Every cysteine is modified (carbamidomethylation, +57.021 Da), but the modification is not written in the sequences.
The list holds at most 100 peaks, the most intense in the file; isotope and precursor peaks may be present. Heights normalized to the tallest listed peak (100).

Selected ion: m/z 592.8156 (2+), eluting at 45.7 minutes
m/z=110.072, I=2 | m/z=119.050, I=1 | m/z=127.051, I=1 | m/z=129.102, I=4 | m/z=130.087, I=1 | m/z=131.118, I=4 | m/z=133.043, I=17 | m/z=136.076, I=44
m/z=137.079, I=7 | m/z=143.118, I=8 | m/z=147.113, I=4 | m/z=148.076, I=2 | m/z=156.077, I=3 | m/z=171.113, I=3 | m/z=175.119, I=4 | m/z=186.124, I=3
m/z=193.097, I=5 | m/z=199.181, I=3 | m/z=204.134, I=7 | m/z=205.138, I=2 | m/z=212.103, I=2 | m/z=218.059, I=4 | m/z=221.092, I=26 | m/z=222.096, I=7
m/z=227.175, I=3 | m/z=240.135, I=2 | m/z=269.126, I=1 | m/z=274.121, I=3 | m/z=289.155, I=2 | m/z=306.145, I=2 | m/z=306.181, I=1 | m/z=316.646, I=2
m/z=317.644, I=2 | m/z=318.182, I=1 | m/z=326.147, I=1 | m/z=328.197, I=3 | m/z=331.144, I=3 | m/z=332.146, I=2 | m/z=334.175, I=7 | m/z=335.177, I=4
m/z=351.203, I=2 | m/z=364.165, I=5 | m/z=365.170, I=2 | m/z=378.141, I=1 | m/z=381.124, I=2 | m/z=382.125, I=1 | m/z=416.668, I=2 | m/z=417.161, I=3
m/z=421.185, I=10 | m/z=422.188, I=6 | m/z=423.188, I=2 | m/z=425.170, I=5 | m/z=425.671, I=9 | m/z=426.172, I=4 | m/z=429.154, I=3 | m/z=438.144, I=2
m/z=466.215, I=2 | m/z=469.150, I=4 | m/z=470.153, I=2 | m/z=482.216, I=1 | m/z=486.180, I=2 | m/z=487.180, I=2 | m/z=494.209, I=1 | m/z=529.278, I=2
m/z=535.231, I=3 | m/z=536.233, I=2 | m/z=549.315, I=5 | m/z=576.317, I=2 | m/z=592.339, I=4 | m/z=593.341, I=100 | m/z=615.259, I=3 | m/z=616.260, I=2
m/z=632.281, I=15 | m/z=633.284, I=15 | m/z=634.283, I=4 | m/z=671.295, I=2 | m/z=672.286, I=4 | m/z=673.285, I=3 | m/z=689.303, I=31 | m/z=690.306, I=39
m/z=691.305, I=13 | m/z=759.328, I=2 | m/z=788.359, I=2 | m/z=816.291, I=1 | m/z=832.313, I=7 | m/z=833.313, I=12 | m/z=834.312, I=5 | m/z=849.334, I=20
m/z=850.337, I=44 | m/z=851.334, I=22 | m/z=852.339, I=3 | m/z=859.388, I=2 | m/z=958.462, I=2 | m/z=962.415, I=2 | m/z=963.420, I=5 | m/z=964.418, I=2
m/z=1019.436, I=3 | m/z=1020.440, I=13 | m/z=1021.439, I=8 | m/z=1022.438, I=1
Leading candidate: no confident match
Observed mass: 1183.617 Da

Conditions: The digestion used trypsin. Fragmentation by HCD.